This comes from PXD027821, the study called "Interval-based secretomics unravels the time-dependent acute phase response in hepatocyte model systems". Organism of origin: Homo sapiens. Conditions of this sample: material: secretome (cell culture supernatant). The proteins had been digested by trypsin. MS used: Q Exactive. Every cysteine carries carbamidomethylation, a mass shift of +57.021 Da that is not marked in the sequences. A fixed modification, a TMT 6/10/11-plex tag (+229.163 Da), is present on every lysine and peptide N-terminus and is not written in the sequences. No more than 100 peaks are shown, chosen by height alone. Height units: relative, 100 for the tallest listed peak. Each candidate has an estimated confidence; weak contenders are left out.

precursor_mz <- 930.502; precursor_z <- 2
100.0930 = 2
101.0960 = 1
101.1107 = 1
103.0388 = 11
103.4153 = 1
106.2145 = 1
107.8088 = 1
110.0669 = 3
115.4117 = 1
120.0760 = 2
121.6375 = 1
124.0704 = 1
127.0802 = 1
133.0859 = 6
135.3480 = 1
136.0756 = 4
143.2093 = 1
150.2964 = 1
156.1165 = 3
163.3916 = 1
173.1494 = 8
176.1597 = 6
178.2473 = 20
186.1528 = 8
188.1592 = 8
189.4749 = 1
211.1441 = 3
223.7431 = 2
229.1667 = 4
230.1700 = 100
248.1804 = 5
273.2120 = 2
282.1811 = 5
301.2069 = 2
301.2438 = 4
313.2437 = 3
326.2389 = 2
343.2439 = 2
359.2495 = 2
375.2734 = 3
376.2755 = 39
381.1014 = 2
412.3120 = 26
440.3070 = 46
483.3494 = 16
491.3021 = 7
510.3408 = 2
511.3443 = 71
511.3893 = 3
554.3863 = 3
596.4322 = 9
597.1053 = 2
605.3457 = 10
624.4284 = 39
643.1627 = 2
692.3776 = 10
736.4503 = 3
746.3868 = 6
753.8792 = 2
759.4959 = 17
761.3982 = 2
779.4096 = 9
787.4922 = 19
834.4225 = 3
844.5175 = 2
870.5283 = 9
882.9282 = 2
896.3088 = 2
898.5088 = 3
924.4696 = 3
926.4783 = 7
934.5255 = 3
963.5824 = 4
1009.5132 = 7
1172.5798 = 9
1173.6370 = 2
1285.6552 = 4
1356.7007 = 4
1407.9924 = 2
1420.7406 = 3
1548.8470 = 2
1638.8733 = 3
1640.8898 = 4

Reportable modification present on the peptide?
Yes, as follows: oxidation on M6.

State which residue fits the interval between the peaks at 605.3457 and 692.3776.
Subtraction gives 87.0319, which matches the residue mass of serine (S) (87.0320).

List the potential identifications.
{"PLALYM[+15.9949]FSSNDK": "99%"}

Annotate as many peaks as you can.
376.2755,y1
491.3021,y2
605.3457,y3
692.3776,y4
779.4096,y5
926.4783,y6
440.3070,b2
511.3443,b3
624.4284,b4
787.4922,b5
934.5255,b6
359.2495,y1-NH3
761.3982,y5-H2O
1009.5132,y7-CH4SO
1172.5798,y8-CH4SO
1285.6552,y9-CH4SO
1356.7007,y10-CH4SO
870.5283,b6-CH4SO
412.3120,a2
483.3494,a3
596.4322,a4
759.4959,a5
898.5088,precursor-CH4SO++
136.0756,Imm-Y
230.1700,intact tag

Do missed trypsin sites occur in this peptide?
No.

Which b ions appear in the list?
b2, b3, b4, b5 and b6.

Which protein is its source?
Aldehyde dehydrogenase, dimeric NADP-preferring (ALDH3A1, P30838), residues 361 to 372.